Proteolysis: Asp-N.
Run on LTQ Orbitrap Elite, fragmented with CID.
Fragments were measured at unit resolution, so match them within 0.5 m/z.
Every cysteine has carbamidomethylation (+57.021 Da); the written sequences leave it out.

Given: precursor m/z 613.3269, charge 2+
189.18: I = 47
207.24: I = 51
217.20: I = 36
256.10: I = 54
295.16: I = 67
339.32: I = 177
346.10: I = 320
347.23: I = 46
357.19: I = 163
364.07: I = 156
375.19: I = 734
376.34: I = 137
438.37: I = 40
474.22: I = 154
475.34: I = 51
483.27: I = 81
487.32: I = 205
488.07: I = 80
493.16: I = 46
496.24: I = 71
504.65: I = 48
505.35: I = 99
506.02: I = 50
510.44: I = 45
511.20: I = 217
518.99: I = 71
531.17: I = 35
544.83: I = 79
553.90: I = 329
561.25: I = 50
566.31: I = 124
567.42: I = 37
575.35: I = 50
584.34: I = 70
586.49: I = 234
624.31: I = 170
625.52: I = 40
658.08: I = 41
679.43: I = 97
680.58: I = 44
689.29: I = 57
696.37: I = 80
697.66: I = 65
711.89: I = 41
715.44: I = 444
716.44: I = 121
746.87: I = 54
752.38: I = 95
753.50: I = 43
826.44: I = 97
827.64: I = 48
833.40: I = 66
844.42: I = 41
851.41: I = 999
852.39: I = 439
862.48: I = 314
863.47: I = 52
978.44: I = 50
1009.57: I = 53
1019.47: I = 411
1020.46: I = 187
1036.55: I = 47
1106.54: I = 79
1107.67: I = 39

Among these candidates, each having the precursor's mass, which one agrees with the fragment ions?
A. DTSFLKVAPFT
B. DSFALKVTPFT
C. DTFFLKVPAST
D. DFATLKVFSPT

Answer: C

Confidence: 99%
Identified fragments: 375.19 [y_4]; 474.22 [y_5]; 715.44 [y_7]; 862.48 [y_8]; 1009.57 [y_9]; 505.35 [y_9^2]; 217.20 [b_2]; 364.07 [b_3]; 511.20 [b_4]; 624.31 [b_5]; 752.38 [b_6]; 851.41 [b_7]; 1019.47 [b_9]; 1106.54 [b_10]; 553.90 [b_10^2]; 357.19 [y_4-H2O]; 584.34 [y_6-H2O]; 844.42 [y_8-H2O]; 346.10 [b_3-H2O]; 493.16 [b_4-H2O]; 833.40 [b_7-H2O]; 483.27 [a_4]; 376.34 [y_4 isotope]; 475.34 [y_5 isotope]; 716.44 [y_7 isotope]; 753.50 [b_6 isotope]; 852.39 [b_7 isotope]; 863.47 [y_8 isotope]; 1020.46 [b_9 isotope]; 1107.67 [b_10 isotope]